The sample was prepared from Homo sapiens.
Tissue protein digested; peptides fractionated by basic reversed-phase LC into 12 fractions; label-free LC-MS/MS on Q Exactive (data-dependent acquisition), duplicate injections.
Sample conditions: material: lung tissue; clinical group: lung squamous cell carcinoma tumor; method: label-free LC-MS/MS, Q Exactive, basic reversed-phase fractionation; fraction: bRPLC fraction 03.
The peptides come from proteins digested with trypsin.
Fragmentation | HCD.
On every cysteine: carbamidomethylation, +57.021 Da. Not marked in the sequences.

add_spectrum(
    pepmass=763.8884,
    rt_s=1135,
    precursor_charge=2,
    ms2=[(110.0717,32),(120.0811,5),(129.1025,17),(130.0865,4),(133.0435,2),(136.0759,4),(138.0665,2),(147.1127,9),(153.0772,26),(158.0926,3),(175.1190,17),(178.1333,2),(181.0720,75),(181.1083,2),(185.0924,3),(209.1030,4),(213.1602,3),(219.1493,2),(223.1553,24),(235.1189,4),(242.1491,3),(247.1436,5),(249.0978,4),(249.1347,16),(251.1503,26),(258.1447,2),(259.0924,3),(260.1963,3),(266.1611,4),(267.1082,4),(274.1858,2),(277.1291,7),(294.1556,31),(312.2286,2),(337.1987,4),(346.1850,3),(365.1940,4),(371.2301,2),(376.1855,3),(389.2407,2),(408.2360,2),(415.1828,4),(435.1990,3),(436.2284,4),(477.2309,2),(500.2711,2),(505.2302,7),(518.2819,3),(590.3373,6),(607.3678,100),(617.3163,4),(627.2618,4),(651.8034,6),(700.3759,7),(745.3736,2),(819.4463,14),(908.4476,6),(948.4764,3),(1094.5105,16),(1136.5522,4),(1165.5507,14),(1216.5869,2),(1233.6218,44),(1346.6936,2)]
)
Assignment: (carb)-HLPSTEPDPHVVR [0.99]
Modified residues: carbamylation on the N-terminus
Chemical formula: C66H103N21O21
Monoisotopic mass: 1525.7637 Da
Bonds covered: 6 of 12
Taxon: Homo sapiens
Precursor neutral mass: 1525.762 Da
Order not fixed by the main ion series: P3-E6, P7-D8, P9-V11
Assignments: y5 = 607.3678 | b1 = 181.0720 | y11 = 1233.6218 | imm H = 110.0717 | b2 = 294.1556 | a1 = 153.0772 | y1 = 175.1190 | y7 = 819.4463 | y5-17 = 590.3373 | int(PSTE) = 415.1828 | a2 = 266.1611 | int(PSTEPD) = 627.2618 | y11^2 = 617.3163 | int(PH) = 235.1189 | int(PS) = 185.0924 | y1-17 = 158.0926 | y2 = 274.1858 | y11-17 = 1216.5869 | y12 = 1346.6936